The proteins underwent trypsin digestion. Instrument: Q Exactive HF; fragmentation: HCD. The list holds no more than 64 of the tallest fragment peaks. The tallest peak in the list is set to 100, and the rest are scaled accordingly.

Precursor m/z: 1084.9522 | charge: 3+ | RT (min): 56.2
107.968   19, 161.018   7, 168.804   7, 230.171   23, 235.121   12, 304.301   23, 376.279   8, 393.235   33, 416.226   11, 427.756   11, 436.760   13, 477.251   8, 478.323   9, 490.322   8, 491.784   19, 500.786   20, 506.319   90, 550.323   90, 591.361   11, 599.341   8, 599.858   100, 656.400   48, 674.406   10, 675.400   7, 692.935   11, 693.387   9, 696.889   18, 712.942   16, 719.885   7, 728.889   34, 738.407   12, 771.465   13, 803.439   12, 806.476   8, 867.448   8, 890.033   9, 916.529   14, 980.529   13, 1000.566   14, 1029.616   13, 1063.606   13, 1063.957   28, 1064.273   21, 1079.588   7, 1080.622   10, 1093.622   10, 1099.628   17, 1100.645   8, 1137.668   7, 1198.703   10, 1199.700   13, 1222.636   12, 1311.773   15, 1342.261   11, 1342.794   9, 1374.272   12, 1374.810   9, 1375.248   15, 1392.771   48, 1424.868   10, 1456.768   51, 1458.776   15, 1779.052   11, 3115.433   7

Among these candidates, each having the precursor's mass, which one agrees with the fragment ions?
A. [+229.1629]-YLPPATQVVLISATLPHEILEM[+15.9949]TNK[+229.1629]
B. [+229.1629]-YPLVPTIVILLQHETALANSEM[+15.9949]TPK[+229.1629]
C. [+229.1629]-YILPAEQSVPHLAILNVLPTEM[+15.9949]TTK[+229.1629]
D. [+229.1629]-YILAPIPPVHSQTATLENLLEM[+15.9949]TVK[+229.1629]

The answer is A, [+229.1629]-YLPPATQVVLISATLPHEILEM[+15.9949]TNK[+229.1629]. Match counts for b and y ions: 20 for A, 2 for B, 5 for C and 4 for D.

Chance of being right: 0.99
Labelled peaks: 230.171 is tag ion | 376.279 is y1 | 393.235 is b1 | 478.323 is a2 | 490.322 is y2 | 506.319 is b2 | 591.361 is y3 | 674.406 is y4-CH4SO | 696.889 is y10-CH4SO^2 | 719.885 is y10-H2O^2 | 728.889 is y10^2 | 738.407 is y4 | 771.465 is b5 | 867.448 is y5 | 916.529 is y6-CH4SO | 980.529 is y6 | 1000.566 is b7 | 1029.616 is y7-CH4SO | 1080.622 is b18^2 | 1093.622 is y7 | 1099.628 is b8 | 1198.703 is b9 | 1199.700 is b9+i | 1222.636 is y8 | 1311.773 is b10 | 1342.261 is y23-CH4SO^2 | 1374.272 is y23^2 | 1392.771 is y10-CH4SO | 1424.868 is b11 | 1456.768 is y10 | 1779.052 is b15-H2O